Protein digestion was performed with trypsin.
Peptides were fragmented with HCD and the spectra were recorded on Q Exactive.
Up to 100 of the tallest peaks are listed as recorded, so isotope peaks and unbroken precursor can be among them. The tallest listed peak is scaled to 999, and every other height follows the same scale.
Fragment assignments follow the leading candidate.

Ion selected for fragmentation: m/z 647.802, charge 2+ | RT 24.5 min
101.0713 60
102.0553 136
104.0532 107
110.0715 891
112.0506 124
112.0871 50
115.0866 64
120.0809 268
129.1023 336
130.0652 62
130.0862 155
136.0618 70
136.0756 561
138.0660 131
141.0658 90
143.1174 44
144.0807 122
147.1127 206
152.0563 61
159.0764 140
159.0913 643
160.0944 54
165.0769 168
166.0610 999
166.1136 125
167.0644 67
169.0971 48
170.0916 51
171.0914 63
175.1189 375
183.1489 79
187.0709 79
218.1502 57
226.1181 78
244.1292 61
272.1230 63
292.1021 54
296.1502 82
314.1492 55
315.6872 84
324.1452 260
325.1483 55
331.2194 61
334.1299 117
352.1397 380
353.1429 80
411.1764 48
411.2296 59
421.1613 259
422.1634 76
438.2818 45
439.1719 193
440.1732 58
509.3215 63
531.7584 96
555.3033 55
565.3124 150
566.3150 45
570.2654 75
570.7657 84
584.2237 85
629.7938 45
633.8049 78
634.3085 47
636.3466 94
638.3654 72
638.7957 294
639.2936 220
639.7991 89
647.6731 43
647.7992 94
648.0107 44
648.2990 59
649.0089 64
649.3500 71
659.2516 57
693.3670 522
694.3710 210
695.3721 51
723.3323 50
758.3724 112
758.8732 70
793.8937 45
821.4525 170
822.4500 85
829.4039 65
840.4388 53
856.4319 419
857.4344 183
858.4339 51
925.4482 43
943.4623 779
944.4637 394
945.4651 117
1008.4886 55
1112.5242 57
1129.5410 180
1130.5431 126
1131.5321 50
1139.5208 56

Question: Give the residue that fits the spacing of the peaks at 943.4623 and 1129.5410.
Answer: A difference of 186.0787 is observed; it matches tryptophan (W), residue mass 186.0793.

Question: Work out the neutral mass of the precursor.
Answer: 1293.589 Da, from (m/z − 1.00728) × 2.

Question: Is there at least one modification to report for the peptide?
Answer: Yes; formylation on the N-terminus.

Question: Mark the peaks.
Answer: 175.12 = y_1 | 565.31 = y_5 | 636.35 = y_6 | 693.37 = y_7 | 856.43 = y_8 | 943.46 = y_9 | 1129.54 = y_10 | 166.06 = b_1 | 352.14 = b_2 | 439.17 = b_3 | 659.25 = b_5 | 925.45 = y_9-H2O | 1112.52 = y_10-NH3 | 334.13 = b_2-H2O | 421.16 = b_3-H2O | 584.22 = b_4-H2O | 138.07 = a_1 | 324.15 = a_2 | 411.18 = a_3 | 638.80 = precursor-H2O^2 | 647.80 = precursor^2 | 110.07 = imm(H) | 112.09 = imm(R-NH3) | 120.08 = imm(F) | 136.08 = imm(Y) | 159.09 = imm(W) | 160.09 = imm(W) M+1 | 167.06 = b_1 M+1 | 325.15 = a_2 M+1 | 353.14 = b_2 M+1 | 422.16 = b_3-H2O M+1 | 440.17 = b_3 M+1 | 566.32 = y_5 M+1 | 639.29 = precursor-H2O^2 M+1 | 639.80 = precursor-H2O^2 M+2 | 648.30 = precursor^2 M+1 | 694.37 = y_7 M+1 | 695.37 = y_7 M+2 | 857.43 = y_8 M+1 | 858.43 = y_8 M+2 | 944.46 = y_9 M+1 | 945.47 = y_9 M+2 | 1130.54 = y_10 M+1

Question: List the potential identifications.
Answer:
1. (+27.99)-HWSYGAGSFVR (fairly high, 90%)

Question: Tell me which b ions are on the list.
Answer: b1, b2, b3 and b5.

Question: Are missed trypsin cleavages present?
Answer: None present.

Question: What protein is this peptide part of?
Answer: M16 family peptidase (CCNA_02661, A0A0H3CB39), residues 782 to 792.